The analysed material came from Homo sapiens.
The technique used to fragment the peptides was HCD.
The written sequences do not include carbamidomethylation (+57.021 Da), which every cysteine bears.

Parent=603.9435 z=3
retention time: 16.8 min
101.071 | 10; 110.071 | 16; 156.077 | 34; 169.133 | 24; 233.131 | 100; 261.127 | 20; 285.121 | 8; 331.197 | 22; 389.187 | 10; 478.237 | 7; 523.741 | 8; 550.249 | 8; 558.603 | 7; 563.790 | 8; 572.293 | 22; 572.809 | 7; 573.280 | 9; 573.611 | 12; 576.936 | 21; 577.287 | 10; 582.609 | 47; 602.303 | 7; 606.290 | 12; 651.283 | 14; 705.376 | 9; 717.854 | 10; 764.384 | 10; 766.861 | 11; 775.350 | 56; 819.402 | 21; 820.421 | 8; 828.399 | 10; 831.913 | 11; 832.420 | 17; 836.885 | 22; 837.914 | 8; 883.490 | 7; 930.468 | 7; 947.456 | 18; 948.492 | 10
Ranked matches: {"M(ox)IDERQQELTHQEH": "90%"}
Modifications: oxidation on M1
Chemical formula: C73H116N24O28S
Matched intensity: 48%
Protein: Vinculin (VCL, P18206)
Location: 174-187
Precursor neutral mass: 1808.809 Da
Stretches of unproven order: M1-I2, D3-E8, T10-Q12
Assigned peaks:
y1	156.077
y2	285.121
y5	651.283
y6	764.384
y12²⁺	775.350
b2	261.127
b8²⁺	523.741
a2	233.131
p-CH4SO³⁺	582.609
Imm-Q	101.071
Imm-H	110.071